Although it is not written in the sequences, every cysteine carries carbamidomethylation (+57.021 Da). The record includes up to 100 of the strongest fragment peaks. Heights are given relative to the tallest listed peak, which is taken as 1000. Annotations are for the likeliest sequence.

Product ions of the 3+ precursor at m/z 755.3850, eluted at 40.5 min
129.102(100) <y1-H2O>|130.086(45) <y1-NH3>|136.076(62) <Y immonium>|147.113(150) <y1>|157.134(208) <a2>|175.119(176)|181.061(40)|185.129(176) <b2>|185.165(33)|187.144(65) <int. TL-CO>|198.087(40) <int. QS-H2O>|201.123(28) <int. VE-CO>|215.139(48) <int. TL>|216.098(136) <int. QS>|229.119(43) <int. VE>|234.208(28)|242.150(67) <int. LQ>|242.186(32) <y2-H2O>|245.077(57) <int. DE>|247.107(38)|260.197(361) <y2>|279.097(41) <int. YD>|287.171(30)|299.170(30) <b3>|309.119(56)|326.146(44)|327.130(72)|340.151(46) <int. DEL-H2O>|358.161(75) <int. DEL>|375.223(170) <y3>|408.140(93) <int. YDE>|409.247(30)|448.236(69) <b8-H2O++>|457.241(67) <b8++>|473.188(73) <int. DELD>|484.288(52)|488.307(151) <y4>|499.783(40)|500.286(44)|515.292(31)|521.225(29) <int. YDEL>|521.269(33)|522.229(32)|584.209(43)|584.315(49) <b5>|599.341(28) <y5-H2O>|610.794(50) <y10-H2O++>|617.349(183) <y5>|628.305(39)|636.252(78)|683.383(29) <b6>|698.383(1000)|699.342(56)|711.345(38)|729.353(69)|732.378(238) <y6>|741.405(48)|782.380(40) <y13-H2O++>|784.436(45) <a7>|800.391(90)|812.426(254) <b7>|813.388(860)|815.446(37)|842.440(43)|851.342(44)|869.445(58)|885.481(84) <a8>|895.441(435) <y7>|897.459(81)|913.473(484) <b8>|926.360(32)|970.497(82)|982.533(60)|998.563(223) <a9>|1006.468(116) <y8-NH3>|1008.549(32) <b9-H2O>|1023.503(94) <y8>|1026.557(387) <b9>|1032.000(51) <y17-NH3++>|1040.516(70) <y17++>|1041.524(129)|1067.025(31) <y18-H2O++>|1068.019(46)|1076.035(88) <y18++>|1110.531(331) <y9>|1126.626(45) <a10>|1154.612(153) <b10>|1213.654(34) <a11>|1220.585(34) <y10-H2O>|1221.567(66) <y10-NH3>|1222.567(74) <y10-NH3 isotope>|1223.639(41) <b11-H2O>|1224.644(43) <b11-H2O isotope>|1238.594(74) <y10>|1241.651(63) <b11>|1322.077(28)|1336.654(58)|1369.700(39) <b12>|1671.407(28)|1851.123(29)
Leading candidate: IANERVETLQSQYDELDLK, probability 99%
Modified residues: none; Elemental formula: C97H158N26O36; Intensity explained: 63%; Bonds covered: 17 of 18; Measured neutral mass: 2263.133 Da

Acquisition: Peptides were generated by digestion with trypsin. MS instrument: Q Exactive.